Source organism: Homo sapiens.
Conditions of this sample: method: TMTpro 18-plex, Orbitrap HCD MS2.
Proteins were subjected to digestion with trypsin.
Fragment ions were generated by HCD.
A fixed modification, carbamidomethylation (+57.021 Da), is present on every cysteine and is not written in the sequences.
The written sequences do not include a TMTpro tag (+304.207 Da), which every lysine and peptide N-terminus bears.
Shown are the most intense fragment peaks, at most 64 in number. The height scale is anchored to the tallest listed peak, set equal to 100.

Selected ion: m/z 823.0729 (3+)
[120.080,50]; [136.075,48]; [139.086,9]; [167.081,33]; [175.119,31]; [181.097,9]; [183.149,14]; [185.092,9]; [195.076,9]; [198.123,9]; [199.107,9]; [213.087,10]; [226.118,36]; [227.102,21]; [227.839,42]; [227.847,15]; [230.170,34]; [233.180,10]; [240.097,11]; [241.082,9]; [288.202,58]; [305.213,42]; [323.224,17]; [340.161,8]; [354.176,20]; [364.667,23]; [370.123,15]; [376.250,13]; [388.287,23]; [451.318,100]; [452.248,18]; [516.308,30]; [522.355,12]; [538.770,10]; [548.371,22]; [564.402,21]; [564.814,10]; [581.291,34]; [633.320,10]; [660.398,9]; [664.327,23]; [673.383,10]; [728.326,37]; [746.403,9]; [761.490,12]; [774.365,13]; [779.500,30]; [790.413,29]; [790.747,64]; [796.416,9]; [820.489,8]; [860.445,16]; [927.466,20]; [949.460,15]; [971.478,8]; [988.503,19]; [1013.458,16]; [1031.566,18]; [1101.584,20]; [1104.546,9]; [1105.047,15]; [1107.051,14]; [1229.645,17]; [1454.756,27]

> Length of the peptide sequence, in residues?
The peptide is 18 residues long.

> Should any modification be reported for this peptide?
Yes. To be listed: oxidation on M1 and oxidation on M3.

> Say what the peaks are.
y1: 175.119
y2: 288.202
cleaved tag: 305.213
internal-PQQ: 354.176
b1: 452.248
b2: 581.291
y5: 633.320
b3-CH4SO: 664.327
b3: 728.326
y6: 746.403
y7: 860.445
b6-CH4SO: 949.460
y8-NH3: 971.478
y8: 988.503
b6: 1013.458
y9: 1101.584
y10: 1229.645
y12: 1454.756

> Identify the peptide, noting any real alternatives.
* M(ox)EM(ox)PSTPQQLQNLTEDIR 99%

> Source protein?
Laminin subunit beta-1 (LAMB1, P07942), residues 1531 to 1548.